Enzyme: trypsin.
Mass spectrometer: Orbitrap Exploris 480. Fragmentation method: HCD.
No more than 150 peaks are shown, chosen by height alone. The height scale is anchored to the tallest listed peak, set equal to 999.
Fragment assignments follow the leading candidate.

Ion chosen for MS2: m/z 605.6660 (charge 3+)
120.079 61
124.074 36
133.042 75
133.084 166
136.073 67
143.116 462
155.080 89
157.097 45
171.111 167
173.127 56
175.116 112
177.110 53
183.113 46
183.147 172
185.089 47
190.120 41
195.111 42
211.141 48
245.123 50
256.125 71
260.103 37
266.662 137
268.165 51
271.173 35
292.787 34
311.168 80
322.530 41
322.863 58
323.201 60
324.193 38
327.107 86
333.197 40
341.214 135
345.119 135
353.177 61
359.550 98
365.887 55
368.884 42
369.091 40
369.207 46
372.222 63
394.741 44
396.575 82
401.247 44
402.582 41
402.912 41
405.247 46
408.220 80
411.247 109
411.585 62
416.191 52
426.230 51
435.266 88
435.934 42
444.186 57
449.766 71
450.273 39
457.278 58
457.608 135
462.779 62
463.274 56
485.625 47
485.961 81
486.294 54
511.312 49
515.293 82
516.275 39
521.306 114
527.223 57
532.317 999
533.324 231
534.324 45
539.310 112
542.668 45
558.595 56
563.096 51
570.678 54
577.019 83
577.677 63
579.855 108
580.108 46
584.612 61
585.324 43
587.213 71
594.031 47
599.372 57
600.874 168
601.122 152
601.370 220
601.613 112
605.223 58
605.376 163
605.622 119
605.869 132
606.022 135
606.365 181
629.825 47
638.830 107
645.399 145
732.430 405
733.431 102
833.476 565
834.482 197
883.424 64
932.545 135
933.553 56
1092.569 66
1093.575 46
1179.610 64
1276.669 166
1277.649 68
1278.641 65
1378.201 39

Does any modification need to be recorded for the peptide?
Yes. What should be reported: carbamidomethylation on C9.

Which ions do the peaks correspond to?
* 532.317 = y4
* 833.476 = y7
* 143.116 = a2
* 732.430 = y6
* 533.324 = y4 isotope
* 834.482 = y7 isotope
* 183.147 = PI-CO internal
* 171.111 = b2
* 645.399 = y5
* 266.662 = y4(2+)
* 932.545 = y8
* 345.119 = PSC(+57.02) internal
* 521.306 = b6-H2O
* 175.116 = y1
* 539.310 = b6
* 638.830 = y11(2+)
* 733.431 = y6 isotope
* 155.080 = GP internal
* 435.266 = y3
* 327.107 = PSC(+57.02)-H2O internal
* 515.293 = y4-NH3
* 311.168 = b4-H2O
* 408.220 = b5-H2O
* 133.042 = imm(C(cam))
* 256.125 = TGP internal
* 1092.569 = y9
* 1179.610 = y10
* 883.424 = b9
* 120.079 = imm(F)
* 323.201 = y5(2+)
* 444.186 = PSC(+57.02)V internal
* 933.553 = y8 isotope
* 426.230 = b5
* 268.165 = GPI internal
* 245.123 = PF internal
* 211.141 = PI internal
* 629.825 = y11-H2O(2+)
* 185.089 = PS internal
* 1093.575 = y9 isotope
* 369.207 = ITGP internal
* 534.324 = y4 2nd isotope
* 260.103 = C(+57.02)V internal
* 271.173 = y2-NH3

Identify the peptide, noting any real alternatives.
GITGPIPSC(+57.02)VTSLPFLR
Estimated probability: 0.99

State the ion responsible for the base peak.
The ion at m/z 532.317 is y4, corresponding to the last 4 residues (PFLR), charge 1+.

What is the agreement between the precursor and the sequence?
+0.1 ppm, based on a calculated m/z of 605.6660.

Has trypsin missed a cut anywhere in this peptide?
None.